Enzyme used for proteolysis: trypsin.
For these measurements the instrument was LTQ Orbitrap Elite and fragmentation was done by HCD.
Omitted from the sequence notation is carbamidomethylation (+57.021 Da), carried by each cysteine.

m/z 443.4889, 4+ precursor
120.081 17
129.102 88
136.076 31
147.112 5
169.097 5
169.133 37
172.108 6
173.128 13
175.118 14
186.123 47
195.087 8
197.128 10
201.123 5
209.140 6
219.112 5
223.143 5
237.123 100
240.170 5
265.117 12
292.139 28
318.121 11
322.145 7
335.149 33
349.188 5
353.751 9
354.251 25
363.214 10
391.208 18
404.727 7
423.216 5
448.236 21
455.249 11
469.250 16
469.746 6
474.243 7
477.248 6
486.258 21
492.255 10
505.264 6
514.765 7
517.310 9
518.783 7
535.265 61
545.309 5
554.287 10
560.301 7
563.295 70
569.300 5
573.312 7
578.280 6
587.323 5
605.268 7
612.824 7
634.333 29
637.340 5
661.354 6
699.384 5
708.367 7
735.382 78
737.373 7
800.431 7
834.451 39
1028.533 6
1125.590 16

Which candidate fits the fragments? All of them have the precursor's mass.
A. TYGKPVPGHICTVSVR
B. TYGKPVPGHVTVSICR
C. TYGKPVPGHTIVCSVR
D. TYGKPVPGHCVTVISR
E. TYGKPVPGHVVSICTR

Option: B; peptide: TYGKPVPGHVTVSICR. For the b and y ions, the match counts are 13 for A, 20 for B, 13 for C, 13 for D and 15 for E.

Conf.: 0.99
Identified fragments:
237.123,a2
735.382,y6
563.295,y10^2+
535.265,y4
186.123,int(GK)
834.451,y7
169.133,int(PV-CO)
335.149,y2
136.076,Imm-Y
634.333,y5
292.139,int(PGH)
486.258,y8^2+
448.236,y3
391.208,int(VPGH)
469.250,b9^2+
1125.590,y10
175.118,y1
173.128,int(VT-CO)
265.117,b2
318.121,y2-NH3
197.128,int(PV)
492.255,int(PGHVT)
554.287,y10-H2O^2+
195.087,int(GH)
612.824,y11^2+
560.301,b11-H2O^2+
518.783,b10^2+
322.145,b3
800.431,b8
514.765,y9^2+
661.354,y12^2+
477.248,y8-H2O^2+
1028.533,y9
569.300,b11^2+
201.123,int(VT)
349.188,int(YGK)